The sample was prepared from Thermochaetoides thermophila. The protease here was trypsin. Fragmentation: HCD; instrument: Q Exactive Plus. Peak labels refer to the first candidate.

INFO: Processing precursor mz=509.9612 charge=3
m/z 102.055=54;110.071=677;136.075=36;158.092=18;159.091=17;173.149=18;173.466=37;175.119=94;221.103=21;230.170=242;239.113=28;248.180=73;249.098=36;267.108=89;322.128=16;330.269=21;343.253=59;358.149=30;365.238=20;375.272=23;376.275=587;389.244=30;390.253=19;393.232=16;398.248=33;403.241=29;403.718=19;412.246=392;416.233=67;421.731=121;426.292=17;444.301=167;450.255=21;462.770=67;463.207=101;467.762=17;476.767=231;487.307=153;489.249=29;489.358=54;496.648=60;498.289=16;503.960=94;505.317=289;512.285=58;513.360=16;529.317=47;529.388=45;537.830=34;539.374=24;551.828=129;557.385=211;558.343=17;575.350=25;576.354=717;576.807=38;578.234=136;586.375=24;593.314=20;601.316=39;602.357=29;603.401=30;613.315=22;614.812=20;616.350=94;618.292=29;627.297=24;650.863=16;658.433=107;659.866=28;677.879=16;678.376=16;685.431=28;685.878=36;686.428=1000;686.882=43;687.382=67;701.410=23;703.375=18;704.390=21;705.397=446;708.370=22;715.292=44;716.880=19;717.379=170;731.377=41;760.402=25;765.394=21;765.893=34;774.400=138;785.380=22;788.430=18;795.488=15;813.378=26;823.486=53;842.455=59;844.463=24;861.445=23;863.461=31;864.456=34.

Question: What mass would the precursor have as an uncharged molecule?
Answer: That works out to 1526.862 Da: (m/z − 1.00728) × 3.

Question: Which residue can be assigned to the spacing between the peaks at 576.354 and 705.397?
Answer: The spacing of 129.043 matches glutamate (E), whose residue mass is 129.043.

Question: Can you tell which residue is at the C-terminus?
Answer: Lysine, symbol K.

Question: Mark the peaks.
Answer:
102.055	E immonium
110.071	H immonium
230.170	cleaved tag
239.113	internal EH-CO
249.098	internal EH-H2O
267.108	internal EH
343.253	b(1)
376.275	y(1)
403.241	b(5)-H2O^2
412.246	b(5)^2
421.731	y(5)^2
426.292	b(2)-H2O
444.301	b(2)
467.762	b(6)-H2O^2
476.767	b(6)^2
487.307	y(2)-H2O
503.960	precursor-H2O^3
505.317	y(2)
512.285	b(7)^2
529.388	a(3)
539.374	b(3)-H2O
557.385	b(3)
558.343	y(3)-H2O
576.354	y(3)
576.807	b(8)^2
593.314	y(8)^2
658.433	a(4)
686.428	b(4)
687.382	y(4)-H2O
705.397	y(4)
795.488	a(5)
823.486	b(5)
842.455	y(5)

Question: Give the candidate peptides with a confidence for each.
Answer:
* [+229.1629]-LTIEHEAEK[+229.1629] | very strong, 99%

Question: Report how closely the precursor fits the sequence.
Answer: With a calculated m/z of 509.9643, the error comes to -6.0 ppm.

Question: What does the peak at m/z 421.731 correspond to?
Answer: mz=421.731; ion=y(5)^2; description=the last 5 residues (HEAEK), charge 2+